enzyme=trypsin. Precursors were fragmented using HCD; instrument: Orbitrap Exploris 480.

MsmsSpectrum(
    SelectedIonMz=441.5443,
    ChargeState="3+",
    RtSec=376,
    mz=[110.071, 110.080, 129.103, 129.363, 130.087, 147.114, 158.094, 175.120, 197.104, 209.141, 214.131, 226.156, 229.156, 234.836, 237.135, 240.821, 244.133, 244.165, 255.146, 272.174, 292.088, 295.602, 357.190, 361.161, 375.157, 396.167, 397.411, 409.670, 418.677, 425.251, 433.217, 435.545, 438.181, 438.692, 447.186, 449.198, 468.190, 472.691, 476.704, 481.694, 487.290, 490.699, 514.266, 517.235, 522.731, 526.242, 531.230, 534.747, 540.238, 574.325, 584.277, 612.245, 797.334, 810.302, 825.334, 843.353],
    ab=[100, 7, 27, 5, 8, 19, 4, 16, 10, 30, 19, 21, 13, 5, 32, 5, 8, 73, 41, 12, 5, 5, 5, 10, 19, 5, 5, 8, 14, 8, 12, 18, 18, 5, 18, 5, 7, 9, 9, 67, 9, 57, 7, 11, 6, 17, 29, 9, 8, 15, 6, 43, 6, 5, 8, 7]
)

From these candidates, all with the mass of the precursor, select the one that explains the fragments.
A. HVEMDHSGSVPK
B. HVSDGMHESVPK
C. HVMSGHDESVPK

Answer: A

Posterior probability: 99%
Annotated peaks: Imm-H 110.071, y1-H2O 129.103, y1-NH3 130.087, y1 147.114, a2 209.141, y2-H2O 226.156, b2 237.135, y2 244.165, b6++ 375.157, b7-H2O++ 409.670, b7++ 418.677, parent-H2O+++ 435.545, b8-H2O++ 438.181, b8++ 447.186, b9-H2O++ 481.694, y5 487.290, b9++ 490.699, b10-H2O++ 531.230, y10-H2O++ 534.747, b10++ 540.238, y6 574.325, y11-H2O++ 584.277, b5 612.245